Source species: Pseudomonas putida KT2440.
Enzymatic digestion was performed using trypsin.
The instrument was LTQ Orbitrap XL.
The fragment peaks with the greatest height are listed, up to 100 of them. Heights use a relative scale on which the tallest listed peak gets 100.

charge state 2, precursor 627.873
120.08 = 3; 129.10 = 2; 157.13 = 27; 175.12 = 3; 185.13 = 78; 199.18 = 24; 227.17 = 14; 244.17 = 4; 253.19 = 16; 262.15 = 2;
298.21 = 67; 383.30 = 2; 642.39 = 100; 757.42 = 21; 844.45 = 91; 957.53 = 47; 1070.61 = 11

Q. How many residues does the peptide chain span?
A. 12 residues long.

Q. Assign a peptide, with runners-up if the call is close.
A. LALLSDPVALSR - 0.99

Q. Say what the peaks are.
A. {"y6": 642.39, "y8": 844.45, "b2": 185.13, "b3": 298.21, "y9": 957.53, "a2": 157.13, "internal-LL-CO": 199.18, "y7": 757.42, "internal-LL": 227.17, "y10": 1070.61, "y1": 175.12, "y2": 262.15}

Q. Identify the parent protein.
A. Glucans biosynthesis glucosyltransferase H (opgH, Q88D04), residues 801 to 812.

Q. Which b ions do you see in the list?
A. b2 and b3.

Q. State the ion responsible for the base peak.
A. That's y6 at m/z 642.39, in other words the last 6 residues (PVALSR), charge 1+.